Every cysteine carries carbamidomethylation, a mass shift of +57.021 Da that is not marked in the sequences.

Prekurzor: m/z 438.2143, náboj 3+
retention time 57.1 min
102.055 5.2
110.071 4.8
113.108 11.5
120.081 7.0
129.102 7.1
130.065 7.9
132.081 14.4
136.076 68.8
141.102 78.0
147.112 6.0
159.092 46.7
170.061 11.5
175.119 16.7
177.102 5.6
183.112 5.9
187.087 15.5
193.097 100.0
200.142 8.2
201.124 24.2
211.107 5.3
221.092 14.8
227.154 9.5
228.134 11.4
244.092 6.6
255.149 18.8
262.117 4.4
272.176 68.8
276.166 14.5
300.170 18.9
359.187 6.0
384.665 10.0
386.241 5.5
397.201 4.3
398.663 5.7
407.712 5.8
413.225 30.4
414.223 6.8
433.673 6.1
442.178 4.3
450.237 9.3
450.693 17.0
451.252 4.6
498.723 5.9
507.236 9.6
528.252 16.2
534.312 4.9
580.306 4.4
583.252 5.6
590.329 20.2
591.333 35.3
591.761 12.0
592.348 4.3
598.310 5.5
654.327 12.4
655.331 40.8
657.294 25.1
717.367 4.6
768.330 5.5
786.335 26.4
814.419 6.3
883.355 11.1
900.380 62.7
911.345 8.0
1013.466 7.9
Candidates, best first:
1. IWINEEDHTR (near certain, 99%)
Chemical formula: C57H85N17O19; Monoisotopic mass: 1311.6208 Da; Error: +0.2 ppm; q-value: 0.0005; Precursor neutral mass: 1311.621 Da; Specificity: one end was not made by the enzyme; Residues whose order the peaks leave open: I1-W2
Assigned peaks: 102.055 immonium E | 110.071 immonium H | 159.092 immonium W | 175.119 y1 | 272.176 a2 | 276.166 y2 | 300.170 b2 | 384.665 y6-18^2 | 413.225 y3 | 442.178 y7-17^2 | 450.693 y7^2 | 498.723 y8-17^2 | 507.236 y8^2 | 528.252 y4 | 591.761 y9-17^2 | 657.294 y5 | 768.330 y6-18 | 786.335 y6 | 883.355 y7-17 | 900.380 y7 | 1013.466 y8

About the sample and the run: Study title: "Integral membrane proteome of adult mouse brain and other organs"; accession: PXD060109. The origin of the sample is Mus musculus. Recorded for this sample: genotype: wild type; material: heart; extract: integral membrane fraction (carbonate-extracted); time: adult. Digested with trypsin.